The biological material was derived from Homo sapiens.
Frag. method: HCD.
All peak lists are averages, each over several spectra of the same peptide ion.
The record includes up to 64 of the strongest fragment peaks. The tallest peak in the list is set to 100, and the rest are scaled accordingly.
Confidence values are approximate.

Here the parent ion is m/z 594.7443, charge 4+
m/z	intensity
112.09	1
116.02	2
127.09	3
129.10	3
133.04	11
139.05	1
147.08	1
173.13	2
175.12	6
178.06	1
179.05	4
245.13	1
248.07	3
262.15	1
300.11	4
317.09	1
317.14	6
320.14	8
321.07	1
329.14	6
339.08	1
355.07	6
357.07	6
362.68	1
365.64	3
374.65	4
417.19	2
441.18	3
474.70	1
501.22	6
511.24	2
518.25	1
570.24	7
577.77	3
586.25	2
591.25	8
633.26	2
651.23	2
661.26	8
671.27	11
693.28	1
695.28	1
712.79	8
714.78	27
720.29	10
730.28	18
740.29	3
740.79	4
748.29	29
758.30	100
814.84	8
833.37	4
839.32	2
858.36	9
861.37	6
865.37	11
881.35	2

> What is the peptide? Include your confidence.
C[Carbamidomethyl]RPSC[Carbamidomethyl]SISSC[Carbamidomethyl]C[Carbamidomethyl]RPSC[Carbamidomethyl]C[Carbamidomethyl]VSR
Confidence: 99%

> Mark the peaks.
175.12 [y1+] | 262.15 [y2+] | 865.37 [y7+] | 511.24 [y8++] | 591.25 [y9++] | 671.27 [y10++] | 714.78 [y11++] | 758.30 [y12++] | 814.84 [y13++] | 858.36 [y14++] | 317.14 [b2+] | 501.22 [b4+] | 661.26 [b5+] | 748.29 [b6+] | 374.65 [b6++] | 861.37 [b7+] | 474.70 [b8++] | 245.13 [y2-NH3+] | 300.11 [b2-NH3+] | 730.28 [b6-H2O+] | 365.64 [b6-H2O++] | 133.04 [a1+] | 633.26 [a5+] | 720.29 [a6+] | 833.37 [a7+] | 248.07 [SC[Carbamidomethyl] internal] | 321.07 [C[Carbamidomethyl]C[Carbamidomethyl] internal] | 112.09 [imm R-NH3]